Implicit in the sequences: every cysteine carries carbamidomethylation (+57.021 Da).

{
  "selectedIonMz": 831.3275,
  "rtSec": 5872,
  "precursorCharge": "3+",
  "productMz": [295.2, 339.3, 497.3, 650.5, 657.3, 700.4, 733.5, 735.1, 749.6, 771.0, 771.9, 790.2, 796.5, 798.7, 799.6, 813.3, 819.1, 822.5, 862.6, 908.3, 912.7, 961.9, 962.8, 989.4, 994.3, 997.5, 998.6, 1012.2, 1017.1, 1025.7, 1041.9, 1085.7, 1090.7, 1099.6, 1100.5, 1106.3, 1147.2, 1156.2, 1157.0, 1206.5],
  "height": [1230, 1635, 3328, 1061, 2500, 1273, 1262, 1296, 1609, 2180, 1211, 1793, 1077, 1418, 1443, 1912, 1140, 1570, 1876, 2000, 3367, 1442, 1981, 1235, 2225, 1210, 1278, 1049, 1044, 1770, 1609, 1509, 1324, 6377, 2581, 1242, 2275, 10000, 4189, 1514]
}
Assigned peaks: 295.2 y2 +LY, 989.4 y8, 1206.5 y10 +GC, 497.3 b5, 657.3 b6 +C, 997.5 b18^2+, 1099.6 b20^2+ +GF, 1156.2 b21^2+ +L, 1017.1 b19-H2O^2+, 1147.2 b21-H2O^2+
Possible sequences:
#1 SAPLQCPDGCAEGCQCDSGFLY | 90%
Modified residues: only the fixed ones
Elemental formula: C101H150N28O38S4
Theoretical neutral mass: 2490.9549 Da
Precursor mass error: +2.3 ppm
Bond coverage: 7 of 21
Source protein: IgGFc-binding protein (FCGBP, Q9Y6R7)

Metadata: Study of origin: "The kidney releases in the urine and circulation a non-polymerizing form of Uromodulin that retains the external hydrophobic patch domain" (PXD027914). Sample species: Homo sapiens. Experimental condition: method: Orbitrap Fusion Lumos, chymotrypsin digest, CID. The protease used was chymotrypsin. MS2 fragmentation method: CID. MS2 resolution: low (0.5 m/z tolerance).